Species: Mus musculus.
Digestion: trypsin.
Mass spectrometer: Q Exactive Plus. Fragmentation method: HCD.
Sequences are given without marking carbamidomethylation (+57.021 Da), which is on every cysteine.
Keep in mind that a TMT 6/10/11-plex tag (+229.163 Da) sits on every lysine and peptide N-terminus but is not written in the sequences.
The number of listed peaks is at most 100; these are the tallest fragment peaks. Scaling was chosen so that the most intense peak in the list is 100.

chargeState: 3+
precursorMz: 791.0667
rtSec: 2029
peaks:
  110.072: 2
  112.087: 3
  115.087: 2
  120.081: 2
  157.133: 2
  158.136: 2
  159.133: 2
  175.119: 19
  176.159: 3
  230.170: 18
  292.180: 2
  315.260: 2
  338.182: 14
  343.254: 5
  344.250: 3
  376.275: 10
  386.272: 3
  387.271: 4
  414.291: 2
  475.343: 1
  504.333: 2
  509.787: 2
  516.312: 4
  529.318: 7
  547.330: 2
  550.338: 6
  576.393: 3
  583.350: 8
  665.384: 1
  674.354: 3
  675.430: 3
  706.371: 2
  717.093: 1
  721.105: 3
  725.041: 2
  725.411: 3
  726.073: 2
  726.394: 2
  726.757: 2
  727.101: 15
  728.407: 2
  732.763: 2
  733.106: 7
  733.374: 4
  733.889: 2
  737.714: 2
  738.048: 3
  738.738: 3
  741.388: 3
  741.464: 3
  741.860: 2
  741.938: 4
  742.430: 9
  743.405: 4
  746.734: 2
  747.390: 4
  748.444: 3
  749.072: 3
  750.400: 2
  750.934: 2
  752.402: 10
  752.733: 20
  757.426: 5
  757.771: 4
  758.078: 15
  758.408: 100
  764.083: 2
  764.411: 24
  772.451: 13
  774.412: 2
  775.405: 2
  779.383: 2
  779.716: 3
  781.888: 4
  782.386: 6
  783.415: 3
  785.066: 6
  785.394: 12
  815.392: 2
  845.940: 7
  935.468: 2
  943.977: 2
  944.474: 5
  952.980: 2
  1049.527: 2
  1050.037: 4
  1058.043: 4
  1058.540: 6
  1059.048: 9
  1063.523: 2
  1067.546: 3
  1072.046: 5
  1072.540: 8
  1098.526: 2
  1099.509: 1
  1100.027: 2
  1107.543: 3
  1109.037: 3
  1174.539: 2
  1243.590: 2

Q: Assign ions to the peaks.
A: y1+ +R = 175.119 | y3+ +LV = 387.271 | y4+ +E = 516.312 | y7++ +KPE = 550.338 | y9++ +TE = 665.384 | y12++ +CNS = 845.940 | b1+ +R = 386.272 | b9++ = 815.392 | b3-H3PO4+ = 583.350 | b3-H3PO4++ = 292.180 | b8-H3PO4+ = 1174.539 | b12-H3PO4++ = 943.977 | b14-H3PO4++ = 1050.037 | prec-H3PO4+++ = 758.408 | prec-H2O+++ = 785.066 | prec-NH3+++ = 785.394 | Imm-R-NH3 = 112.087 | tag ion = 230.170 | b12-H3PO4++ iso1 = 944.474

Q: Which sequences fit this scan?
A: RNT[+79.9663]CNSTEKPEELVR
Probability: 0.95

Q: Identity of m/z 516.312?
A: At m/z 516.312: y4+, corresponding to the last 4 residues (ELVR), charge 1+.